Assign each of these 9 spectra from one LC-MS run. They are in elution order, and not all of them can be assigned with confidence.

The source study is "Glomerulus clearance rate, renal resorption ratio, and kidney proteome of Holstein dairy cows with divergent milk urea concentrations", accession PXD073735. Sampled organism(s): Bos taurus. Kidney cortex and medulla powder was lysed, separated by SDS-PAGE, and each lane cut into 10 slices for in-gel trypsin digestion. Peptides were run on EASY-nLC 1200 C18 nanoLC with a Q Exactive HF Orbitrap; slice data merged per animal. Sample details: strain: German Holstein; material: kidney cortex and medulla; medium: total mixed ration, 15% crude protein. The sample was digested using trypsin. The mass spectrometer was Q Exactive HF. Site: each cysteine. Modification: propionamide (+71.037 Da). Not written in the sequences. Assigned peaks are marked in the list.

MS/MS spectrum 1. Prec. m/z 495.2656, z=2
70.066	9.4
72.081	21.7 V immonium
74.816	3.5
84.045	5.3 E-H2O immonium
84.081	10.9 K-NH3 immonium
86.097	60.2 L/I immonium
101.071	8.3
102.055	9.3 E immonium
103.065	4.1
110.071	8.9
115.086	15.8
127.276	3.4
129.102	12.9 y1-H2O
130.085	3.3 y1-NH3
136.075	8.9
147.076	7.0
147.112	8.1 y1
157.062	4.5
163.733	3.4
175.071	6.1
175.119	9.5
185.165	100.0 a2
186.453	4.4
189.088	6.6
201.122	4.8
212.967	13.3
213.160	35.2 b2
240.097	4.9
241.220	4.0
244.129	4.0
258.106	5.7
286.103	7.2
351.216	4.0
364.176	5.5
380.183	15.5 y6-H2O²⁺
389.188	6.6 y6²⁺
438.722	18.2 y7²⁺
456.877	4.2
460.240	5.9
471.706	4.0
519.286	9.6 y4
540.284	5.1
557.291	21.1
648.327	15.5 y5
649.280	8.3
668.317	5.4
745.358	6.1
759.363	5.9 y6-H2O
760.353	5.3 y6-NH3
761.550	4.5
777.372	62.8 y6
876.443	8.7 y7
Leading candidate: LVEESREK (good)
Intensity explained: 65%
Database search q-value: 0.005
Observed mass: 988.517 Da
Order not shown by the fragments: S5-E7

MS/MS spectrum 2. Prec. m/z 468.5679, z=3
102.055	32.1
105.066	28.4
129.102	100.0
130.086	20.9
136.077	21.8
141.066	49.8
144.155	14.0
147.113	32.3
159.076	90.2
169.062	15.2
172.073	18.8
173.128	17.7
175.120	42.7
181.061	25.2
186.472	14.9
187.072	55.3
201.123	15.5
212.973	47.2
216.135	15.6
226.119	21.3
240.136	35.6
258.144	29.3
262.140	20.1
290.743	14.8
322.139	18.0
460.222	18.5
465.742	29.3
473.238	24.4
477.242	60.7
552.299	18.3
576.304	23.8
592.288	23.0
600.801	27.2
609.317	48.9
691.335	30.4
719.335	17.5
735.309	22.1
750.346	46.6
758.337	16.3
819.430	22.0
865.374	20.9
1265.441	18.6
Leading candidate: unidentified
Observed mass: 1402.682 Da

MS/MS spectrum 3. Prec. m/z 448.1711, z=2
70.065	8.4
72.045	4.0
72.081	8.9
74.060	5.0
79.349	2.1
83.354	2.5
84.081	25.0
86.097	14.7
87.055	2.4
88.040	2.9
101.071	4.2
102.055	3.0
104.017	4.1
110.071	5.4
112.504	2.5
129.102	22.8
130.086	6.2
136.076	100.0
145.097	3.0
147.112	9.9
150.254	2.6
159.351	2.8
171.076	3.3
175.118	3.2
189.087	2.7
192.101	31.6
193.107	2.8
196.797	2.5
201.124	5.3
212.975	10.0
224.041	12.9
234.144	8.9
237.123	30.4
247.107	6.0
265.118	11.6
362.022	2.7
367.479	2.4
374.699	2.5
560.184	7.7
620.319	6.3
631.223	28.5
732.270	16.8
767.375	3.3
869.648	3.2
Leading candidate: not identified
Observed mass: 894.328 Da

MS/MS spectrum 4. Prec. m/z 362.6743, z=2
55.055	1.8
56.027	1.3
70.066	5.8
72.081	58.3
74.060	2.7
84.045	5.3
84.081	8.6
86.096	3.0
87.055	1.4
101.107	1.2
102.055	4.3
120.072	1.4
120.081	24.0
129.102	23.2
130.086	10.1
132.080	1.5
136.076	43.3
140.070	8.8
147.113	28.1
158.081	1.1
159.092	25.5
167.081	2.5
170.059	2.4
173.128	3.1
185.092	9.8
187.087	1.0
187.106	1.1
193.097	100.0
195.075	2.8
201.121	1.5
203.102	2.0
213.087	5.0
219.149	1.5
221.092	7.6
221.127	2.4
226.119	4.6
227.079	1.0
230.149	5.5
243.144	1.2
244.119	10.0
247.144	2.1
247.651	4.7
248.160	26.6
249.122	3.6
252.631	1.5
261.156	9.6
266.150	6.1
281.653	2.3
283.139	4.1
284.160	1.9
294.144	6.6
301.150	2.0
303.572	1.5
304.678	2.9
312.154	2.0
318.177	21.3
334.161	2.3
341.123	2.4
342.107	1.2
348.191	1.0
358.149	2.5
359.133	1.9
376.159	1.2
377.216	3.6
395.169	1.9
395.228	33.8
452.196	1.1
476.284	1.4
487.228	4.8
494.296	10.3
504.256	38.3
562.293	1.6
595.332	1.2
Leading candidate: none found
Observed mass: 723.334 Da

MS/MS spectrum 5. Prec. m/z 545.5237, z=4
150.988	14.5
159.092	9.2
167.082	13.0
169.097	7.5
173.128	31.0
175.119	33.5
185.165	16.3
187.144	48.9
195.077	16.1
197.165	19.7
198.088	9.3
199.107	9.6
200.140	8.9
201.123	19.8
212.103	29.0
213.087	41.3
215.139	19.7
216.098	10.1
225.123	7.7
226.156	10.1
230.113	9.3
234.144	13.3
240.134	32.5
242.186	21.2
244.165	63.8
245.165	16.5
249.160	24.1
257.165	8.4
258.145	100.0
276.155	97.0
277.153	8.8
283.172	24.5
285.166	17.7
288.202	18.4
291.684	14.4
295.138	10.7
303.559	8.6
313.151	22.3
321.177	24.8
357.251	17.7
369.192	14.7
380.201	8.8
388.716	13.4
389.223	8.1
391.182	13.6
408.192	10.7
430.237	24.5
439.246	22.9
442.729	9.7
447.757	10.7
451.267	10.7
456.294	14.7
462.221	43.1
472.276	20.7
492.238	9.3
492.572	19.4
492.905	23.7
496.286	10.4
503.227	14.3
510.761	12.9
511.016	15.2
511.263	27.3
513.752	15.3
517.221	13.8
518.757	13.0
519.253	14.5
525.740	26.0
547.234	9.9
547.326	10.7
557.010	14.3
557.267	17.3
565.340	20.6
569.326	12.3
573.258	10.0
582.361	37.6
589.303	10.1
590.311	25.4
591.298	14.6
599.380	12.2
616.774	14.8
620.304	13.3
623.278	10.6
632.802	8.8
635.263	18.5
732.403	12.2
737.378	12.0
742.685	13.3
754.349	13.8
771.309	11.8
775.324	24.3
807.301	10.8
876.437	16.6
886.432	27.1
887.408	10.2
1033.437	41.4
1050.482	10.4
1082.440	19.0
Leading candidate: none found
Observed mass: 2178.066 Da

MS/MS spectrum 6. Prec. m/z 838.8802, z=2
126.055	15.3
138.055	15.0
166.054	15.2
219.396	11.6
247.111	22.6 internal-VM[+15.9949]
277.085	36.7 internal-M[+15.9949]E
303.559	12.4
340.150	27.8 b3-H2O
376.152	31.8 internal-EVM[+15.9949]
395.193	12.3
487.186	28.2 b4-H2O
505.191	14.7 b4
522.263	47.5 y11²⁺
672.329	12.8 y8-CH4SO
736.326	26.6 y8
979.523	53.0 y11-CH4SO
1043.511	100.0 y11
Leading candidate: EEVM[+15.9949]EPPLGEGGM[+15.9949]AAK (tentative)
Observed mass: 1675.746 Da

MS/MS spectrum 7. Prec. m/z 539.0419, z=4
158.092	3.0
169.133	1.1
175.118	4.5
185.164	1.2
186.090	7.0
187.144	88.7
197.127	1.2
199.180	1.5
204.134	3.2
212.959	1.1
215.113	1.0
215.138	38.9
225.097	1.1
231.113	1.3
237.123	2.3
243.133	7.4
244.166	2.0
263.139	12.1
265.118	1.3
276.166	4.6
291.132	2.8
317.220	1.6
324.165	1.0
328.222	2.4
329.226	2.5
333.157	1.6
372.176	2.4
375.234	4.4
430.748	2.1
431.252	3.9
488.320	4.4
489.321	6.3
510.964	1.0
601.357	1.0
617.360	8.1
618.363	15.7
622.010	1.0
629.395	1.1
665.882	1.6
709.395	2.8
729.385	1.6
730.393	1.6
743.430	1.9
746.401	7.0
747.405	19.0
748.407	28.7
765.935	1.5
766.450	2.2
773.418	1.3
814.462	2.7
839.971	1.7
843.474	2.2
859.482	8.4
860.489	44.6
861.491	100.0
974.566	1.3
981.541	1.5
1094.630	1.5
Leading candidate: not identified
Observed mass: 2152.138 Da

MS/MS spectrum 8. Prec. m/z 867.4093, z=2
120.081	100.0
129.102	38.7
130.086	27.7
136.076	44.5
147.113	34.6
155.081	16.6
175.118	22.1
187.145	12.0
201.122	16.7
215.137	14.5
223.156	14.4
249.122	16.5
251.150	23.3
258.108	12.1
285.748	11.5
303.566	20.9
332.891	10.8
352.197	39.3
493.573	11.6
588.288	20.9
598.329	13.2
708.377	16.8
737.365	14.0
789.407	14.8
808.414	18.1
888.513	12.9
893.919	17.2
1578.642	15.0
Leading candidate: unknown
Observed mass: 1732.804 Da

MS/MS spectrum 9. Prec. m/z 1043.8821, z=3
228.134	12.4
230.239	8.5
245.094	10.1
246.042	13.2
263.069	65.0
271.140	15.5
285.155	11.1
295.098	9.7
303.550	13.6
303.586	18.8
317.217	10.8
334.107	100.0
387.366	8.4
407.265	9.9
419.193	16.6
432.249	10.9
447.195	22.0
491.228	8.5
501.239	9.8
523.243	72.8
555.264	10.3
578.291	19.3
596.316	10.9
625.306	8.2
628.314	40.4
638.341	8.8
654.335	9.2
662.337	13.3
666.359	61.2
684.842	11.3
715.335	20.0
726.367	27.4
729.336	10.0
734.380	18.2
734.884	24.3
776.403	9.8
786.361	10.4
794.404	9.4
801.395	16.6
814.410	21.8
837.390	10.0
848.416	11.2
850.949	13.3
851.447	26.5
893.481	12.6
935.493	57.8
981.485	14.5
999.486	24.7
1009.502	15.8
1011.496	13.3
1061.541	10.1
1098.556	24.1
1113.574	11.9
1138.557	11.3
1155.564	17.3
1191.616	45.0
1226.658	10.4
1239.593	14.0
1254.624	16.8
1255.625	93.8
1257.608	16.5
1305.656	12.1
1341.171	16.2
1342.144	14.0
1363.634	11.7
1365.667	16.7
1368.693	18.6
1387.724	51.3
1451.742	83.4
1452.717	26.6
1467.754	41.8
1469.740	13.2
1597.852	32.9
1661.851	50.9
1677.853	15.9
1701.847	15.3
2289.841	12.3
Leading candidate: unidentified
Observed mass: 3128.624 Da
Part of the spectrum fits: YSHLVDVGQVGVNVPIPVPLPM[+15.9949]FSFTGSR (3+, m/z 1043.55): y7 (801.395); b7 (814.410); b9 (999.486); b10 (1098.556); b13 (1368.693); y13 (1451.742); b14 (1467.754)